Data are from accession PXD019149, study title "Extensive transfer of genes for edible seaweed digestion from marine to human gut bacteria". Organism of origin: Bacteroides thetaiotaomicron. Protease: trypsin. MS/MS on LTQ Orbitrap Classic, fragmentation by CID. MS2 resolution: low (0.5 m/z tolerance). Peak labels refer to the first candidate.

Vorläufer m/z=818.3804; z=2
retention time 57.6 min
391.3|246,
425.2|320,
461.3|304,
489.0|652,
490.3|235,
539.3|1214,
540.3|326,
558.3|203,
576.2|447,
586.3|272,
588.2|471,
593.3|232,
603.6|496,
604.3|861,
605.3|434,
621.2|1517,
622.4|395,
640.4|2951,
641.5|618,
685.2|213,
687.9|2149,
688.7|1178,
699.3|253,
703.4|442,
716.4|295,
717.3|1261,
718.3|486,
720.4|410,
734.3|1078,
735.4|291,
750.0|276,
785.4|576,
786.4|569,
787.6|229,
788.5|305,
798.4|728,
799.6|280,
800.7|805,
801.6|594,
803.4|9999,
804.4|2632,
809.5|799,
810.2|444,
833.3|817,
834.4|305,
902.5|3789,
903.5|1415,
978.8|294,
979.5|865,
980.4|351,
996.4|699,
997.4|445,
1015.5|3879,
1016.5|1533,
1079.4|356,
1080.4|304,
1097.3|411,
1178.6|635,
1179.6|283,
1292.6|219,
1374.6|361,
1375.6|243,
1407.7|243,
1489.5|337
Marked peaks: 803.4: y6; 1015.5: y8; 902.5: y7; 640.4: y5; 804.4: y6+i; 1016.5: y8+i; 621.2: b5; 903.5: y7+i; 717.3: b6-NH3; 539.3: y4; 734.3: b6; 979.5: b8-NH3; 604.3: b5-NH3; 833.3: b7; 809.5: parent-H2O²⁺; 996.4: b8; 1178.6: y9; 641.5: y5+i; 785.4: y6-H2O; 718.3: b6-NH3+i; 997.4: b8+i; 605.3: b5-NH3+i; 1374.6: b11; 1079.4: b9-H2O; 980.4: b8-NH3+i; 1489.5: b12; 540.3: y4+i; 425.2: y3; 834.4: b7+i; 1080.4: b9-H2O+i; 716.4: b6-H2O; 735.4: b6+i; 1179.6: y9+i; 1375.6: b11+i; 1407.7: y11; 593.3: a5; 1292.6: y10
Putative peptide: LDDNYLVYTNYDK (0.99)
PTMs: none
Molecular formula: C74H106N16O26
Monoisotopic mass: 1634.7464 Da
Explained intensity: 76%
Bond coverage: 11 of 12
Precursor neutral mass: 1634.746 Da